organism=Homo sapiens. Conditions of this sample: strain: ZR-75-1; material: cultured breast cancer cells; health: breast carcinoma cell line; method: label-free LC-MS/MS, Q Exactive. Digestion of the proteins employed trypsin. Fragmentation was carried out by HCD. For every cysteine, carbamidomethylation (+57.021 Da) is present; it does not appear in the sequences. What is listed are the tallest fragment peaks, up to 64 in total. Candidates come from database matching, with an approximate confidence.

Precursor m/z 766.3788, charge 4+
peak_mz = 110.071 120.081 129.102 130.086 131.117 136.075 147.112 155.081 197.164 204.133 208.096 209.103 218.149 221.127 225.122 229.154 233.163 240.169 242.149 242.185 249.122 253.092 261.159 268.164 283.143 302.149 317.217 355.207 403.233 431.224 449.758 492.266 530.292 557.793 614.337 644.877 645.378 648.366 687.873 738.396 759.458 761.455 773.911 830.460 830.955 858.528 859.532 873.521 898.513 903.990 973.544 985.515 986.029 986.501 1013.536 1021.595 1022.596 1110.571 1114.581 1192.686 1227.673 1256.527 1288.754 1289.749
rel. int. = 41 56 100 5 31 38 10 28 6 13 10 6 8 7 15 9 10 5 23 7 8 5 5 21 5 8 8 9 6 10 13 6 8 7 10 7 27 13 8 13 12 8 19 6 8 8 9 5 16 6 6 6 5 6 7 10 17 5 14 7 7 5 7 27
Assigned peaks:
m/z 110.071: imm H
m/z 120.081: imm F
m/z 129.102: y1-H2O
m/z 130.086: y1-NH3
m/z 136.075: imm Y
m/z 147.112: y1
m/z 209.103: int(HA)
m/z 218.149: y2
m/z 221.127: int(TF-CO)
m/z 225.122: b2-NH3
m/z 233.163: int(FI-CO)
m/z 242.149: b2
m/z 249.122: int(TF)
m/z 253.092: int(DH)
m/z 261.159: int(FI)
m/z 355.207: y3
m/z 431.224: int(RHH)
m/z 449.758: y7^2+
m/z 492.266: y4
m/z 557.793: y9^2+
m/z 614.337: y10^2+
m/z 648.366: y5
m/z 687.873: y11^2+
m/z 738.396: y12^2+
m/z 761.455: y6
m/z 773.911: y13^2+
m/z 830.460: y14^2+
m/z 830.955: y14^2+ 13C
m/z 898.513: y7
m/z 903.990: y15^2+
m/z 985.515: y16^2+
m/z 1013.536: y8
m/z 1110.571: y18^2+
m/z 1114.581: y9
m/z 1227.673: y10
m/z 1256.527: b10
Rank 1: LQEGYDHSYYFIATFITDHIRHHAK
Match confidence: 0.99
Modified residues: none
Calculated monoisotopic mass: 3061.4835 Da
Precursor error: +0.8 ppm
From protein: S-formylglutathione hydrolase (ESD, P10768)
Protein's organism: Homo sapiens
Precursor neutral mass: 3061.486 Da
Likely also present: KIPGIYVLSLEIGK (2+), giving y2 204.133, b2 242.185, y3 317.217, y7 759.458, y8 858.528, y9 1021.595, y12 1288.754